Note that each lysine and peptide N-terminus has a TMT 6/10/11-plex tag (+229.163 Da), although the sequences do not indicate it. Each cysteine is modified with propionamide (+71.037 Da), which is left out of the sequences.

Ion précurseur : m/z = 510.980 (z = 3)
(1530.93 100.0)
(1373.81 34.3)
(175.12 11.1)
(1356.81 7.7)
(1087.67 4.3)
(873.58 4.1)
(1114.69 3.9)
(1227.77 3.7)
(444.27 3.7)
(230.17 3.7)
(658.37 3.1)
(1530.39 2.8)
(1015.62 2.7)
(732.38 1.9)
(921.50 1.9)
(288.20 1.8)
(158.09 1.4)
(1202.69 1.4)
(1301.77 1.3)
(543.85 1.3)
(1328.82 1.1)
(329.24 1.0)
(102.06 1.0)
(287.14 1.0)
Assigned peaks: y1 at 175.12, y5 at 873.58, y7 at 1087.67, y8 at 1202.69, b1 at 329.24, b2 at 444.27, b4 at 658.37, b5 at 1015.62, b6 at 1114.69, b7 at 1227.77, b8 at 1356.81, y1-NH3 at 158.09, y2-NH3 at 287.14, a8 at 1328.82, precursor at 1530.93, imm(E) at 102.06, tag ion at 230.17
Interpretation: VN[+0.9840]VDKVLER
Chance of being right: 99%
Other candidates: none
Modifications: deamidation on N2 | Formula: C62[13C]8H121N15[15N]2O20 | Share of listed intensity explained: 77% | Cleavages seen: 7 of 8 | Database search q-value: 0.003

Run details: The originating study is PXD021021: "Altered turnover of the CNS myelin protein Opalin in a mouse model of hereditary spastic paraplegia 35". The sample was prepared from Mus musculus. The study asks how loss of fatty acid 2-hydroxylase (FA2H), the cause of spastic paraplegia 35, changes the protein make-up of central nervous system myelin. Brain myelin from wild-type and FA2H knockout mice aged 6, 13 and 17 months was compared by TMT-labelled quantitative proteomics. Conditions of this sample: material: brain myelin; mixed conditions: wild type and FA2H knockout at 6, 13 and 17 months. Digest: trypsin. MS used: LTQ Orbitrap Velos. Fragment peaks have been charge-reduced to 1+ wherever their charge could be determined.